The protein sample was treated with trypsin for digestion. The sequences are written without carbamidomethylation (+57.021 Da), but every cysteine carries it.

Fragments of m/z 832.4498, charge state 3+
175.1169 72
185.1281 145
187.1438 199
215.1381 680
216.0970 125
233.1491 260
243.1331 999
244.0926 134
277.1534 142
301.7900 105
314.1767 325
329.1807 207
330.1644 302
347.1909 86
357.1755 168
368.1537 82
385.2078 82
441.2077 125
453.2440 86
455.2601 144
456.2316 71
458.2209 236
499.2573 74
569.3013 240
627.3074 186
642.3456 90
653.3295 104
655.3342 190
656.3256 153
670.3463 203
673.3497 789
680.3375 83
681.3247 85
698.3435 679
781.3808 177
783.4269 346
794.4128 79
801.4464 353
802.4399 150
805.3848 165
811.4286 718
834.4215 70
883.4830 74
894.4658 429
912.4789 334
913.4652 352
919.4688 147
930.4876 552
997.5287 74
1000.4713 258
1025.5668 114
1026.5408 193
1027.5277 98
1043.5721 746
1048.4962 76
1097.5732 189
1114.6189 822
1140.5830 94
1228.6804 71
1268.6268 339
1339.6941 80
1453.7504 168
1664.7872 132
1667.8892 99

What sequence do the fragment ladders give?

For the precursor at m/z 832.4498 in charge state 3+, the neutral mass is 2494.328 Da.

y series, C-terminal residue first, counted from water plus a proton (19.018):
y2 233.1491: +214.1313 = a gap that may be L/I + T (this step gives no order)
y3 347.1909: +114.0418 = N
y 673.3497: +326.1588 = a gap, not read here
y 801.4464: +128.0967 = K
y 930.4876: +129.0412 = E
y 1043.5721: +113.0845 = L/I
y 1114.6189: +71.0468 = A
Difference between MH+ and the last y ion: 1380.72 = a gap, not read here

Series: b; read from: N-terminus; start: a proton (1.007):
b2 243.1331: +242.1258 = a gap that may be E + L/I, or K + N (this step gives no order)
b4 385.2078: +142.0747 = a gap consistent with A + A
b 499.2573: +114.0495 = a gap consistent with N, or G + G
b 627.3074: +128.0501 = Q
b 698.3435: +71.0361 = A
b 811.4286: +113.0851 = L/I
b 912.4789: +101.0503 = T
b 1025.5668: +113.0879 = L/I
b 1140.5830: +115.0162 = D

The complement of y 1114.6189 lies 241.14 from b 1140.5830: a gap that may be L/I + Q (this step gives no order)

Sequence with mass gaps: {242.1258}{142.0747}{114.0495}QALTLD{241.14}ALEK{326.1588}N{214.1313}. Leu and Ile weigh the same, so both are written L.

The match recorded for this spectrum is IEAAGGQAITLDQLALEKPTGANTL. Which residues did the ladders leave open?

Gap 242.1258 -> IE (242.127)
Gap 142.0747 -> AA (142.074)
Gap 114.0495 -> GG (114.043)
Gap 241.14 -> QL (241.143)
Gap 326.1588 -> PTGA (326.159)
Gap 214.1313 -> TL (214.132)
Peptide mass: 2494.328 Da (calculated).

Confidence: high
Assignments:
- b2, 243.1331
- y11, 1114.6189
- y7, 673.3497
- y10, 1043.5721
- b9, 811.4286
- a2, 215.1381
- b8, 698.3435
- y9, 930.4876
- b10-H2O, 894.4658
- y8, 801.4464
- y9-NH3, 913.4652
- y8-H2O, 783.4269
- b10, 912.4789
- y3-NH3, 330.1644
- y2, 233.1491
- y5-NH3, 458.2209
- y3-H2O, 329.1807
- a8, 670.3463
- y10-NH3, 1026.5408
- y7-H2O, 655.3342
- y11-NH3, 1097.5732
- b7, 627.3074
- LDQ internal, 357.1755
- y14-NH3, 1453.7504
- y7-NH3, 656.3256
- AI internal, 185.1281
- DQ internal, 244.0926
- NT internal, 216.0970
- PTGAN internal, 441.2077
- b11, 1025.5668
- y16-NH3, 1667.8892
- b12, 1140.5830
- y3, 347.1909
- b8-NH3, 681.3247
- b8-H2O, 680.3375
- b4, 385.2078
- b9-NH3, 794.4128
- b6, 499.2573